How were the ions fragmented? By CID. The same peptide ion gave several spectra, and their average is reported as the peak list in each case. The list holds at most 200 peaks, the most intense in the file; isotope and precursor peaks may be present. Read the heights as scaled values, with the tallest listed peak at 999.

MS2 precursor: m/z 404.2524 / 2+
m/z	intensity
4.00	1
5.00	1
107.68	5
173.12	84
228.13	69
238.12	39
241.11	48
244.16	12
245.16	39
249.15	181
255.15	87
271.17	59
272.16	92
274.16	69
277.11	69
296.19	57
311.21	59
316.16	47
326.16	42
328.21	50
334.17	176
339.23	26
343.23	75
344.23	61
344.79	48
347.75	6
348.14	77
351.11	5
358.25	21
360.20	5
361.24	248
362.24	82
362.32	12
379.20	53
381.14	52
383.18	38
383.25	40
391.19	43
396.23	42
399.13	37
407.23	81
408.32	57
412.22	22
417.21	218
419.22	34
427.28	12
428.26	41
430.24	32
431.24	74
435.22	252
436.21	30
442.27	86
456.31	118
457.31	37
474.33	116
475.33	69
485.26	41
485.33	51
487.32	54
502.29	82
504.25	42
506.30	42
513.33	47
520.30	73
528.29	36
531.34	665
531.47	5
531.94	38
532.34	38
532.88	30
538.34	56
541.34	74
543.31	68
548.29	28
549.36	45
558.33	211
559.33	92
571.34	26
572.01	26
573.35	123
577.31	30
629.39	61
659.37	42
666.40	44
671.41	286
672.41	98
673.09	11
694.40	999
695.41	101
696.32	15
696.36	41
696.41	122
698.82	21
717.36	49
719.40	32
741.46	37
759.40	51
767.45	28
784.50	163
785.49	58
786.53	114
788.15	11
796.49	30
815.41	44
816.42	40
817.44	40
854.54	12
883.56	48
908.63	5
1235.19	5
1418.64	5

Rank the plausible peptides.
IYGITLK (0.98)

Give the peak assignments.
m/z 361.24: y3
m/z 474.33: y4
m/z 531.34: y5
m/z 694.40: y6
m/z 334.17: b3
m/z 548.29: b5
m/z 343.23: y3-H2O
m/z 456.31: y4-H2O
m/z 513.33: y5-H2O
m/z 316.16: b3-H2O
m/z 249.15: a2
m/z 520.30: a5
m/z 272.16: GIT internal
m/z 328.21: ITL internal
m/z 435.22: YGIT internal
m/z 362.24: y3 isotope
m/z 457.31: y4-H2O isotope
m/z 475.33: y4 isotope
m/z 532.34: y5 isotope
m/z 695.41: y6 isotope

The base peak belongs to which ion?
Ion: y6. m/z: 694.40. Corresponds to the last 6 residues (YGITLK), charge 1+.

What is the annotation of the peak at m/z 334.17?
The peak at m/z 334.17 is assigned to b3, which represents the first 3 residues (IYG), charge 1+.

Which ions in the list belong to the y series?
y3, y4, y5 and y6.

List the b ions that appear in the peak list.
b3 and b5.